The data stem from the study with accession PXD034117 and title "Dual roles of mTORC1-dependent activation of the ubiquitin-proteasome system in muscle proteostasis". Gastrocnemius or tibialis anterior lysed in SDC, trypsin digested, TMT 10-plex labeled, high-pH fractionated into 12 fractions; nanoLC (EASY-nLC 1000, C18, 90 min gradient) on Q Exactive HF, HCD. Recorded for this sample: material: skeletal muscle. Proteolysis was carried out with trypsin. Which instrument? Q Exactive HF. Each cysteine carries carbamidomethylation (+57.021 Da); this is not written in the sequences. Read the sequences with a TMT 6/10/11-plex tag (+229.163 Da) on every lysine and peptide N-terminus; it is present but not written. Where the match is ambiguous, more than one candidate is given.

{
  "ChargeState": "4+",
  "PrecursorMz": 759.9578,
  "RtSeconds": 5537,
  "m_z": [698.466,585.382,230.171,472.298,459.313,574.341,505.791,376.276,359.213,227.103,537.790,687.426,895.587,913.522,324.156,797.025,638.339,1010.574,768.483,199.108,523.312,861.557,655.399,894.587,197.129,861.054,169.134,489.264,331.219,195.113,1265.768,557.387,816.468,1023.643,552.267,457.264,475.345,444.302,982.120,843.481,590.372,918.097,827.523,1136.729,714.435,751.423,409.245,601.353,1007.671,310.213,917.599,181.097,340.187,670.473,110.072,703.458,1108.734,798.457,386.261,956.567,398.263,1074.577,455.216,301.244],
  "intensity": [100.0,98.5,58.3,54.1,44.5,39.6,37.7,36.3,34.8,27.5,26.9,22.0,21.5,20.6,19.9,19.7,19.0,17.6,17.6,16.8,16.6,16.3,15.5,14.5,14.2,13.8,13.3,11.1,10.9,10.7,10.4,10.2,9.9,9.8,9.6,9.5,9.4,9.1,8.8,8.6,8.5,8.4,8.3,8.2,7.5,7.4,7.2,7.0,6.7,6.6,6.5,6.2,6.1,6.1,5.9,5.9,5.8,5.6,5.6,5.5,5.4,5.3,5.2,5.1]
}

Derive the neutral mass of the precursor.
Take the m/z, subtract 1.00728, multiply what remains by 4, and you get 3035.802 Da.

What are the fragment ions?
376.276 y1; 523.312 y2; 638.339 y3; 751.423 y4; 489.264 y6++; 1074.577 y7; 537.790 y7++; 359.213 b1; 472.298 b2; 585.382 b3; 698.466 b4; 894.587 b6; 1007.671 b7; 797.025 b10++; 861.054 b11++; 917.599 b12++; 982.120 b13++; 459.313 y2-CH4SO; 574.341 y3-CH4SO; 687.426 y4-CH4SO; 816.468 y5-CH4SO; 913.522 y6-CH4SO; 457.264 y6-CH4SO++; 1010.574 y7-CH4SO; 505.791 y7-CH4SO++; 331.219 a1; 444.302 a2; 557.387 a3; 670.473 a4; 169.134 int PV-CO; 195.113 int PP; 197.129 int PV; 199.108 int EP-CO; 227.103 int EP; 310.213 int LPV; 324.156 int EPP; 340.187 int LEP; 455.216 int PEID; 552.267 int PPEID; 601.353 int KDQ; 714.435 int IKDQ; 895.587 int PVLIKD; 230.171 intact tag; 861.557 b11++ iso1; 918.097 b12++ iso1

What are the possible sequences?
ELLLPVLIKDQLEPPEIDM(+15.99)K
Est. probability: 0.99

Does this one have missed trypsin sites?
The sequence shows 1: after K9.

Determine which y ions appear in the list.
y1, y2, y3, y4, y6 and y7.